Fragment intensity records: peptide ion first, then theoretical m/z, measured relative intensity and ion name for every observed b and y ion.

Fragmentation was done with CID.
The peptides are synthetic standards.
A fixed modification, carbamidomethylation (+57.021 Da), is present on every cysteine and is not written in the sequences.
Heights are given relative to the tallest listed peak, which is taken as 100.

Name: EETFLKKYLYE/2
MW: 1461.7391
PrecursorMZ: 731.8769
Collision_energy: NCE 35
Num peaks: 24
259.0925 4 b2
311.1237 33 y2
360.1401 5 b3
424.2078 2 y3
478.7762 7 y7(2+)
507.2086 4 b4
520.2766 4 b8(2+)
552.3104 9 y8(2+)
576.8186 4 b9(2+)
587.2712 6 y4
602.8342 100 y9(2+)
620.2926 7 b5
658.3503 22 b10(2+)
667.3555 39 y10(2+)
715.3661 36 y5
748.3876 3 b6
843.4611 44 y6
876.4825 11 b7
956.5452 41 y7
1039.5459 15 b8
1103.6135 12 y8
1152.6299 45 b9
1204.6613 9 y9
1315.6932 2 b10

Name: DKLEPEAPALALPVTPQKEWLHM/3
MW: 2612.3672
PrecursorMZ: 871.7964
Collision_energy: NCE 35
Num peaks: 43
287.1172 2 y2
357.2133 2 b3
358.1653 1 y5(2+)
400.2013 1 y3
440.7242 1 b8(2+)
486.2558 7 b4
532.7848 2 b10(2+)
534.7684 2 y8(2+)
568.3033 4 b11(2+)
583.3086 2 b5
585.2922 3 y9(2+)
586.2806 3 y4
624.8453 3 b12(2+)
673.3718 2 b13(2+)
683.3528 17 y11(2+)
712.3512 3 b6
715.3232 4 y5
722.9059 18 b14(2+)
739.8948 7 y12(2+)
773.4298 5 b15(2+)
775.4134 7 y13(2+)
783.3883 7 b7
821.9562 6 b16(2+)
831.9554 4 y14(2+)
843.4182 29 y6
916.0004 9 y16(2+)
951.4782 6 b9
971.4767 1 y7
1014.5543 3 b19(2+)
1016.0402 2 y18(2+)
1064.5623 100 b10
1068.5295 11 y8
1107.5939 5 b20(2+)
1129.0879 16 y20(2+)
1135.5994 7 b11
1164.1359 6 b21(2+)
1169.5771 7 y9
1185.6300 24 y21(2+)
1248.6835 11 b12
1249.6774 8 y22(2+)
1365.6984 16 y11
1444.8046 2 b14
1478.7825 2 y12

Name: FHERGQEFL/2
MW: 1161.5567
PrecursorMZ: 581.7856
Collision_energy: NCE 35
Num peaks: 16
279.1703 7 y2
285.1346 15 b2
285.6428 2 b4(2+)
378.1828 2 b6(2+)
414.1772 4 b3
442.7041 26 b7(2+)
508.2514 17 y8(2+)
516.2383 100 b8(2+)
536.2715 3 y4
570.2783 3 b4
627.2997 2 b5
749.3940 4 y6
755.3583 6 b6
878.4366 18 y7
884.4009 16 b7
1031.4694 3 b8

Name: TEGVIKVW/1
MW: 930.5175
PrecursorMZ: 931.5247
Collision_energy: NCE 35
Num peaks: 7
387.1874 6 b4
432.2605 6 y3
500.2715 10 b5
545.3446 3 y4
628.3665 8 b6
701.4344 8 y6
727.4349 100 b7

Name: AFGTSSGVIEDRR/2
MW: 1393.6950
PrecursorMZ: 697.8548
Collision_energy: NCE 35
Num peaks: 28
219.1128 2 b2
276.1343 2 b3
331.2201 100 y2
377.1819 3 b4
394.2247 2 y6(2+)
422.7354 4 y7(2+)
446.2470 15 y3
464.2140 2 b5
466.2514 4 y8(2+)
509.7674 6 y9(2+)
551.2460 5 b6
560.2913 8 y10(2+)
575.2896 5 y4
588.8020 20 y11(2+)
608.2675 4 b7
610.7990 3 b12(2+)
662.3362 14 y12(2+)
688.3737 71 y5
707.3359 9 b8
787.4421 2 y6
820.4199 8 b9
844.4636 6 y7
931.4955 8 y8
949.4625 7 b10
1018.5276 2 y9
1064.4895 51 b11
1176.5967 2 y11
1220.5906 13 b12

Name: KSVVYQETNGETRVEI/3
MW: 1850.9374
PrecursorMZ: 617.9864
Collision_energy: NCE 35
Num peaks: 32
258.6606 1 y4(2+)
261.1445 3 y2
315.2027 4 b3
353.2001 1 b6(2+)
360.2129 3 y3
373.7058 3 y6(2+)
402.2165 3 y7(2+)
414.2711 10 b4
417.7214 3 b7(2+)
459.2380 11 y8(2+)
468.2453 8 b8(2+)
509.7618 2 y9(2+)
516.3140 11 y4
525.2667 10 b9(2+)
553.7775 8 b10(2+)
574.2831 31 y10(2+)
577.3344 10 b5
638.3124 2 y11(2+)
668.8226 4 b12(2+)
705.3930 6 b6
719.8441 6 y12(2+)
746.4043 12 y6
769.3783 3 y13(2+)
796.4073 47 b14(2+)
803.4258 11 y7
818.9125 1 y14(2+)
834.4356 7 b7
860.9286 100 b15(2+)
862.4285 21 y15(2+)
917.4687 6 y8
935.4833 5 b8
1049.5262 2 b9

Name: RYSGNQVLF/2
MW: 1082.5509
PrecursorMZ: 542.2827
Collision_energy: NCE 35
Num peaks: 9
166.0863 5 y1
279.1703 17 y2
378.2387 2 y3
403.2012 27 b7(2+)
459.7432 100 b8(2+)
464.2252 4 b4
706.3267 5 b6
805.3951 38 b7
918.4792 19 b8

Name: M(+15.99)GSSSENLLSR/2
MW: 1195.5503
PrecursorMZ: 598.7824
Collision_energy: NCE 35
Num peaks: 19
175.1190 6 y1
205.0641 34 b2
262.1510 49 y2
292.0962 14 b3
375.2350 49 y3
379.1282 9 b4
466.1602 6 b5
488.3191 20 y4
496.7540 6 y9(2+)
602.3621 3 y5
709.2457 6 b7
731.4046 37 y6
818.4366 51 y7
822.3298 17 b8
905.4687 100 y8
935.4139 23 b9
992.5007 26 y9
1022.4459 6 b10
1049.5222 11 y10

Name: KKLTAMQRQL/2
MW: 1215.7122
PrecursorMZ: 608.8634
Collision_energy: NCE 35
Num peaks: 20
257.1972 11 b2
260.1605 1 y2
370.2813 14 b3
416.2616 15 y3
424.2263 1 y7(2+)
471.3289 10 b4
479.2867 18 b8(2+)
480.7684 3 y8(2+)
542.3661 26 b5
543.3160 70 b9(2+)
544.3202 100 y4
673.4066 8 b6
675.3607 25 y5
746.3978 29 y6
801.4651 14 b7
847.4454 67 y7
957.5662 8 b8
960.5295 82 y8
1085.6248 3 b9
1088.6245 18 y9